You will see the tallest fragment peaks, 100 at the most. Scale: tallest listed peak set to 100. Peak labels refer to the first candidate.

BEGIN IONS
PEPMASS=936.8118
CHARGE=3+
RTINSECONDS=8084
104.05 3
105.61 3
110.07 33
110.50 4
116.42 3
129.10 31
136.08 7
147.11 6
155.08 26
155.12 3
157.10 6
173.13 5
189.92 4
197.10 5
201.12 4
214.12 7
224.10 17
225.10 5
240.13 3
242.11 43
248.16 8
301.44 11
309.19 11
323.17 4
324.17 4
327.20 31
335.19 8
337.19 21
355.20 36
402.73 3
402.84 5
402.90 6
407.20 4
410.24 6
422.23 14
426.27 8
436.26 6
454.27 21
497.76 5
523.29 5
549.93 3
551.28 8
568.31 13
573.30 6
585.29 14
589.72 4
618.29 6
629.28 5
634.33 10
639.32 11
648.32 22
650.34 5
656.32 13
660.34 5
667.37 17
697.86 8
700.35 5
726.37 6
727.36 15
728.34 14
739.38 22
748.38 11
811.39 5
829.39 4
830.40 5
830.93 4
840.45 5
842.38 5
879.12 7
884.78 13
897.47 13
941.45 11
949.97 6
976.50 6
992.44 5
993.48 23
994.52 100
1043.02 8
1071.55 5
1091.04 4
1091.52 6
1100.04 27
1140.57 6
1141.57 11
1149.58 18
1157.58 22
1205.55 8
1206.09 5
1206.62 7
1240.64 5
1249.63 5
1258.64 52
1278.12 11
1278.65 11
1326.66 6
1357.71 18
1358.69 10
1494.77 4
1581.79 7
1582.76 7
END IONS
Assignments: 147.11 y1, 248.16 y2, 335.19 y3, 422.23 y4, 585.29 y5, 656.32 y6, 727.36 y7, 840.45 y8, 897.47 y9, 994.52 y10, 497.76 y10^2, 1157.58 y11, 1258.64 y12, 1357.71 y13, 1494.77 y14, 1581.79 y15, 949.97 y18^2, 993.48 y19^2, 1043.02 y20^2, 1100.04 y21^2, 1149.58 y22^2, 1249.63 y24^2, 1326.66 y26^2, 884.78 y26^3, 157.10 b2, 726.37 b15^2, 976.50 y10-H2O, 1140.57 y11-NH3, 1240.64 y12-H2O, 739.38 y14-NH3^2, 941.45 y18-NH3^2, 1091.04 y21-H2O^2, 1091.52 y21-NH3^2, 129.10 a2, 155.08 internal PG, 173.13 internal SI-CO, 197.10 internal SH-CO, 201.12 internal SI, 214.12 internal VN, 224.10 internal PGS-H2O, 225.10 internal SH, 242.11 internal PGS, 327.20 internal IVN, 355.20 internal PGSI, 410.24 internal PGLAA, 426.27 internal IVNV, 454.27 internal PGSIV, 568.31 internal PGSIVN, 573.30 internal PGLAAY, 104.05 imm(M), 110.07 imm(H), 136.08 imm(Y)
Candidates, best first:
#1 GVPGSIVNVSSMVSHVTYPGLAAYSSTK [0.99]
Molecular formula: C124H198N32O40S
Mass error: -1.0 ppm
Neutral mass: 2807.414 Da
Stretches of unproven order: G1-V2, P3-G4, S5-I6, S11-V13

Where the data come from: The specimen is from Sus scrofa domesticus. Digestion protease: trypsin. The instrument in this experiment was Q Exactive HF; ions were fragmented by HCD.